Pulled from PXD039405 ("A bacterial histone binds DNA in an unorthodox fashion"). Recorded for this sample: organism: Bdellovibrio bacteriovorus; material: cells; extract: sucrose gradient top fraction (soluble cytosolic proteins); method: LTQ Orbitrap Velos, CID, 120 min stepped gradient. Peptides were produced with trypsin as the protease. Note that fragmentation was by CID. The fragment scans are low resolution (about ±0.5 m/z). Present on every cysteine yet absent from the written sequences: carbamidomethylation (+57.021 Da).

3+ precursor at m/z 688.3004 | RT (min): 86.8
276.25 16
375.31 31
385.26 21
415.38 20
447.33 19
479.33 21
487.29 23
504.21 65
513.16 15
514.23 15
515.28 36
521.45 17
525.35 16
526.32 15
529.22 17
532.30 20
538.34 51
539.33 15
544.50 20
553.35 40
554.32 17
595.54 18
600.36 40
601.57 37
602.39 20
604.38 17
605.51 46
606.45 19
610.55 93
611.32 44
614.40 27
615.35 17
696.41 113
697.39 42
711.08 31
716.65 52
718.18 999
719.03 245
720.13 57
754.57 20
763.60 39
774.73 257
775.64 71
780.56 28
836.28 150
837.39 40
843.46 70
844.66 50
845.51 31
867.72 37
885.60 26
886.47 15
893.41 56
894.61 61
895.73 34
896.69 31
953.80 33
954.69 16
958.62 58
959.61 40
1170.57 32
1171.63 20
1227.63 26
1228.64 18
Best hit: RMSEQGM[Oxidation]GPDDFASYVEK 95%
Mods: oxidation on M7 | Calculated mass: 2061.8772 Da | Error: +1.1 ppm | From protein: Trigger factor (tig, Q6MH01) | Residues: 322-339 | Measured neutral mass: 2061.879 Da
Ion assignments: b4 at 504.21, y4 at 538.34, y4 M+1 at 539.33, b10^2 at 553.35, b11^2 at 610.55, y6 at 696.41, y6 M+1 at 697.39, y14^2 at 780.56, b7 at 836.28, b7 M+1 at 837.39, y7 at 843.46, b8 at 893.41, b16^2 at 894.61, y8 at 958.62, y8 M+1 at 959.61, y10 at 1170.57, y10 M+1 at 1171.63, y11 at 1227.63, y11 M+1 at 1228.64